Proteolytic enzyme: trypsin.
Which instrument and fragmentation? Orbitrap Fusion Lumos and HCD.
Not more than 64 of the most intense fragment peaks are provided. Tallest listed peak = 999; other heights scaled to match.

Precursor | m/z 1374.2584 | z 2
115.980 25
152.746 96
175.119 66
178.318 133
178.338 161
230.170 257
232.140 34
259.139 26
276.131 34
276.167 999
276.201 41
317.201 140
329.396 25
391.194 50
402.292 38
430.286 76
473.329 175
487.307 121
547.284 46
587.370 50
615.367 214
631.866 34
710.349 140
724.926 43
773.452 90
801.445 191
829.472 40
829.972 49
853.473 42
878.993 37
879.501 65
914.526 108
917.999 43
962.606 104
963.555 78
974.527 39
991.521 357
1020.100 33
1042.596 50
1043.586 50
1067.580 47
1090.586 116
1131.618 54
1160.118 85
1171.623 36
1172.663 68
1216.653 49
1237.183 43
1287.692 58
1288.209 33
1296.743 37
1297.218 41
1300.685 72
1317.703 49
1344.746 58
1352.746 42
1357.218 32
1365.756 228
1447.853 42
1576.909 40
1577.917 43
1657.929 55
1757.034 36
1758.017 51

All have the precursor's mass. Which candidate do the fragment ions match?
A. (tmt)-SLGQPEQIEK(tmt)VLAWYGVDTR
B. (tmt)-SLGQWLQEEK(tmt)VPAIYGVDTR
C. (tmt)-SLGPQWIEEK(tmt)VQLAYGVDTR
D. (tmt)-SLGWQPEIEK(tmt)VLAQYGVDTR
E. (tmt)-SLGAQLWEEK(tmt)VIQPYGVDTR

(B)

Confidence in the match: firm
Fragment matches:
175.12	y1
276.17	y2
391.19	y3
547.28	y5
710.35	y6
991.52	y9
1090.59	y10
1447.85	y11
1576.91	y12
853.47	y13++
317.20	b1
430.29	b2
487.31	b3
615.37	b4
801.45	b5
914.53	b6
1042.60	b7
1171.62	b8
1300.69	b9
1657.93	b10
829.47	b10++
878.99	b11++
259.14	y2-NH3
402.29	a2
587.37	a4
773.45	a5
1365.76	precursor-NH3++
230.17	intact tag
829.97	b10++ isotope
879.50	b11++ isotope
1577.92	y12 isotope